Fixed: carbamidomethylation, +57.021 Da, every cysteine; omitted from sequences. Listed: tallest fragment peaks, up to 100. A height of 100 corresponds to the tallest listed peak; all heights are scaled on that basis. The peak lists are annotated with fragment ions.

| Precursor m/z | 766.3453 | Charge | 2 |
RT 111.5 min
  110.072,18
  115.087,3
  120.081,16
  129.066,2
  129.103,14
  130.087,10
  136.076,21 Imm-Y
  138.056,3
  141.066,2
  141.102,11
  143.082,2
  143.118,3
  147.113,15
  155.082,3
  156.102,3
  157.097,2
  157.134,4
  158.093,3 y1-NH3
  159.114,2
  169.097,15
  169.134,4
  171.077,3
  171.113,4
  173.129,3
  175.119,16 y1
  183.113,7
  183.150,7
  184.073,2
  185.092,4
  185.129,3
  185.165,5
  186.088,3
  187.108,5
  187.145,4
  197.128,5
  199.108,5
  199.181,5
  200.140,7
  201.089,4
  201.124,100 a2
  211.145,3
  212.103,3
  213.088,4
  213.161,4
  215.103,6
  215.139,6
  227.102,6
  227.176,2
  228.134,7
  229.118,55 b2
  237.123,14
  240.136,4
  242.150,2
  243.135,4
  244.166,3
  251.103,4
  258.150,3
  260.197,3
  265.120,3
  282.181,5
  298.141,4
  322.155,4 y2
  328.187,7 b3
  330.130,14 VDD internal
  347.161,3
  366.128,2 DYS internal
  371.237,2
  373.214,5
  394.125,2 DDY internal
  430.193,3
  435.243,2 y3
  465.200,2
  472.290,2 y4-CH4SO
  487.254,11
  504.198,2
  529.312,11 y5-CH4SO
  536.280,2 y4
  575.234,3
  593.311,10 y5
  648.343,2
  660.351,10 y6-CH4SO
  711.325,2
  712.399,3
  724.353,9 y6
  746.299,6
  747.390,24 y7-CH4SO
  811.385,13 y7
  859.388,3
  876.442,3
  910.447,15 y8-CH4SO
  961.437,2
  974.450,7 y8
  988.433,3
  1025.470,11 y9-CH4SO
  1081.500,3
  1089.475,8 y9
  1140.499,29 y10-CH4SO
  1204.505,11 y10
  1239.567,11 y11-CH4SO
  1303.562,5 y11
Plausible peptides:
  DIVDDYSMGTLM[+15.9949]R | 0.99
Mods: oxidation on M12
Chemical formula: C63H102N16O24S2
Intensity explained: 53%
Bonds covered: 11 of 12
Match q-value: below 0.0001
Order not shown by the fragments: D1-I2

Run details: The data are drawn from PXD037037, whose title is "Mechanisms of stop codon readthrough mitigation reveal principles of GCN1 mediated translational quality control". Organisms in this study: Caenorhabditis elegans and Homo sapiens. Protein cleavage by trypsin. Instrument: Q Exactive HF, HCD.